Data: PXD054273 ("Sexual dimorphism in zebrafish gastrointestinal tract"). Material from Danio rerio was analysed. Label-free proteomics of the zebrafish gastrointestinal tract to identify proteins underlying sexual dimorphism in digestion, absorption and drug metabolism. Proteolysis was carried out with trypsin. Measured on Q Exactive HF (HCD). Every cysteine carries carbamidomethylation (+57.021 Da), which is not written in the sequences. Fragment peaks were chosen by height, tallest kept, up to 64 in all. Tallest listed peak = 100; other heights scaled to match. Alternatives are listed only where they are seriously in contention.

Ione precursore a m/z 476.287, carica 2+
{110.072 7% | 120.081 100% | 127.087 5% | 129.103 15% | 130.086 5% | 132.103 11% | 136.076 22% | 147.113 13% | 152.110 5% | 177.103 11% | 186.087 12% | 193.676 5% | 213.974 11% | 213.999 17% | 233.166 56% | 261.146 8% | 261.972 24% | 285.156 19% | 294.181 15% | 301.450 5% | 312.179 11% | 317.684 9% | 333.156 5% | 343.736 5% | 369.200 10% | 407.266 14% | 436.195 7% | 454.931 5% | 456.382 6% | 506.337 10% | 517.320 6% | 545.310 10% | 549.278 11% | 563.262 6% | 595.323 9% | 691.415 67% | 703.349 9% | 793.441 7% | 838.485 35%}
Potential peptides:
1. LFGQVLFK | 0.99
Monoisotopic mass: 950.5589 Da; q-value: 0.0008; Protein: Centromere/kinetochore protein zw10 homolog (zw10, Q803G9); Protein positions: 244-251; Protein's organism: Danio rerio; Measured neutral mass: 950.559 Da; Residues the ladder does not order: G3-Q4
Peak assignments:
{110.072 7% = unknown | 120.081 100% = imm. F | 127.087 5% = unknown | 129.103 15% = y1-18 | 130.086 5% = y1-17 | 132.103 11% = unknown | 136.076 22% = unknown | 147.113 13% = y1 | 152.110 5% = unknown | 177.103 11% = unknown | 186.087 12% = internal GQ | 193.676 5% = unknown | 213.974 11% = unknown | 213.999 17% = unknown | 233.166 56% = a2 | 261.146 8% = unknown | 261.972 24% = unknown | 285.156 19% = internal GQV | 294.181 15% = y2 | 301.450 5% = unknown | 312.179 11% = unknown | 317.684 9% = unknown | 333.156 5% = internal FGQ | 343.736 5% = unknown | 369.200 10% = unknown | 407.266 14% = y3 | 436.195 7% = unknown | 454.931 5% = unknown | 456.382 6% = unknown | 506.337 10% = y4 | 517.320 6% = unknown | 545.310 10% = b5 | 549.278 11% = unknown | 563.262 6% = unknown | 595.323 9% = unknown | 691.415 67% = y6 | 703.349 9% = unknown | 793.441 7% = unknown | 838.485 35% = y7}